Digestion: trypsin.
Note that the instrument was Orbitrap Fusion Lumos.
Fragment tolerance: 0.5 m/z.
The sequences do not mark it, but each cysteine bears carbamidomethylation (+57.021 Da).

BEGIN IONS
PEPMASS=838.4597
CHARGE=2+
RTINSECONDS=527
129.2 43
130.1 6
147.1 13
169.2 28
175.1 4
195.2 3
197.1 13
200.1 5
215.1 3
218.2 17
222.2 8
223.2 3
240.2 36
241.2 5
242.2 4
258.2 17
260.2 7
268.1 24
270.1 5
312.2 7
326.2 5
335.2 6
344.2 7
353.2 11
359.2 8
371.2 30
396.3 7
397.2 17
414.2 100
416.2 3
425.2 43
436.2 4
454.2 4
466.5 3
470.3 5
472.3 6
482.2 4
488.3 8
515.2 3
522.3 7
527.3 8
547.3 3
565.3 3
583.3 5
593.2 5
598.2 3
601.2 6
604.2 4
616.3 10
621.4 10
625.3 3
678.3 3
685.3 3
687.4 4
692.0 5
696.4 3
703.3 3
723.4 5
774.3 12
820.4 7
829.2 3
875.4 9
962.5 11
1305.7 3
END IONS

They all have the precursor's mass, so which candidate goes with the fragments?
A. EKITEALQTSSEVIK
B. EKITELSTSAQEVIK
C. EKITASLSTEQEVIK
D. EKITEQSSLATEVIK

B, i.e. EKITELSTSAQEVIK. How many b and y ions does each candidate match? 10 for A, 15 for B, 12 for C and 10 for D.

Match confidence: confident, 99%
Labelled peaks: 129.2 -> y1-H2O, 240.2 -> b2-H2O, 371.2 -> b3, 258.2 -> b2, 147.1 -> y1, 774.3 -> y7, 962.5 -> y9, 353.2 -> b3-H2O, 616.3 -> y5, 875.4 -> y8, 488.3 -> y4, 359.2 -> y3, 260.2 -> y2, 472.3 -> b4, 601.2 -> b5, 583.3 -> b5-H2O, 470.3 -> y4-H2O, 687.4 -> y6, 454.2 -> b4-H2O, 1305.7 -> y12, 696.4 -> b6-H2O